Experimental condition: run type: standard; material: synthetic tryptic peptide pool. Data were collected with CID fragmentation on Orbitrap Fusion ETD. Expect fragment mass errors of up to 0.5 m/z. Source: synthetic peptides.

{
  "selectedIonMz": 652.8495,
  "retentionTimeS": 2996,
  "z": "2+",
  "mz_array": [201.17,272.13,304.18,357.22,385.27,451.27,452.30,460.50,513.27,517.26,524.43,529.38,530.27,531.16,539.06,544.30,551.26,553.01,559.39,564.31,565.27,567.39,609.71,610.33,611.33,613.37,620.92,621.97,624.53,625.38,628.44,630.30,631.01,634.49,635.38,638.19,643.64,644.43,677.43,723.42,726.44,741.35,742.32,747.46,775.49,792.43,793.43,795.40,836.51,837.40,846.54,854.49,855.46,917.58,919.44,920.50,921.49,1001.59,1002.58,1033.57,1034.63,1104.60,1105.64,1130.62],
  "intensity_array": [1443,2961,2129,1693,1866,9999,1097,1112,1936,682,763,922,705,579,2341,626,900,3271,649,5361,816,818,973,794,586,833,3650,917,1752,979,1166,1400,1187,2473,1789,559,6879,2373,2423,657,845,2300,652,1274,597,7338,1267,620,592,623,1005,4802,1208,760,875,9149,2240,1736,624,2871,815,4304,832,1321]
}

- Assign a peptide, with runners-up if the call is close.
    AEALQDLLFER - 99%

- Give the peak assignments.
  - b(2), 201.17
- b(3), 272.13
- y(2), 304.18
- a(4), 357.22
- b(4), 385.27
- y(3), 451.27
- y(3) isotope, 452.30
- b(5), 513.27
- y(8)++, 517.26
- y(9)++, 553.01
- y(4), 564.31
- y(4) isotope, 565.27
- b(6)-H2O, 610.33
- b(6), 628.44
- p-H2O++, 643.64
- y(5), 677.43
- b(7)-H2O, 723.42
- b(7), 741.35
- b(7) isotope, 742.32
- y(6)-NH3, 775.49
- y(6), 792.43
- y(6) isotope, 793.43
- b(8)-H2O, 836.51
- b(8)-NH3, 837.40
- b(8), 854.49
- b(8) isotope, 855.46
- y(7), 920.50
- y(7) isotope, 921.49
- b(9), 1001.59
- b(9) isotope, 1002.58
- y(8), 1033.57
- y(8) isotope, 1034.63
- y(9), 1104.60
- y(9) isotope, 1105.64
- b(10), 1130.62

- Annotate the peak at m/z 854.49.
  m/z: 854.49 | Ion: b(8) | Description: the first 8 residues (AEALQDLL), charge 1+

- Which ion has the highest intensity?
  mz=451.27; ion=y(3); description=the last 3 residues (FER), charge 1+